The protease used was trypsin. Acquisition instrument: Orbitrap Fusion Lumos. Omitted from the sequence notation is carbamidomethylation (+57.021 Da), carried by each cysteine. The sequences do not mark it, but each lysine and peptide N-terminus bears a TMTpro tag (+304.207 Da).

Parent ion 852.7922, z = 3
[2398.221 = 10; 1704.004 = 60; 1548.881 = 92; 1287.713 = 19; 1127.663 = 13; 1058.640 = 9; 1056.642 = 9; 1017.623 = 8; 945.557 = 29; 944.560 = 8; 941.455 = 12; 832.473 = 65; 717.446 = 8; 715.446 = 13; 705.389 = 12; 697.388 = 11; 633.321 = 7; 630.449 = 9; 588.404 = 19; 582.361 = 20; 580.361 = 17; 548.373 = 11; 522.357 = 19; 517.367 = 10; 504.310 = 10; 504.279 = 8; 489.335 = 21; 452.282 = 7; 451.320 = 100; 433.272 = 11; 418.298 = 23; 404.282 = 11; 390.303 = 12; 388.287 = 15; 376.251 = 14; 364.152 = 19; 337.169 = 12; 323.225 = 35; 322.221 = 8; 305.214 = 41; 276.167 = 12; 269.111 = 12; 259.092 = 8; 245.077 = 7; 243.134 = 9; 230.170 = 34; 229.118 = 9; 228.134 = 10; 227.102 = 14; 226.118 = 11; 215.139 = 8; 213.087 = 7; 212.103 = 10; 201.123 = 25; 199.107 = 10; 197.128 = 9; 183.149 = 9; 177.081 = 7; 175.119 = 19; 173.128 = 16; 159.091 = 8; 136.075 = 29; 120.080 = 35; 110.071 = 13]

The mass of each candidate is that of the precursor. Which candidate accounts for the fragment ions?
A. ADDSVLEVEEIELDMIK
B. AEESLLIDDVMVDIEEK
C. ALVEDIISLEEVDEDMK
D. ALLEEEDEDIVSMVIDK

Option C: ALVEDIISLEEVDEDMK. Matched b and y ions stand at 2 for A, 3 for B, 11 for C and 3 for D.

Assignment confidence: 0.99
Assigned peaks: tag ion 305.21 | b1 376.25 | y1 451.32 | b2 489.34 | y2 582.36 | b3 588.40 | y3 697.39 | b4 717.45 | b5 832.47 | y5 941.46 | b6 945.56 | b7 1058.64 | b8-H2O 1127.66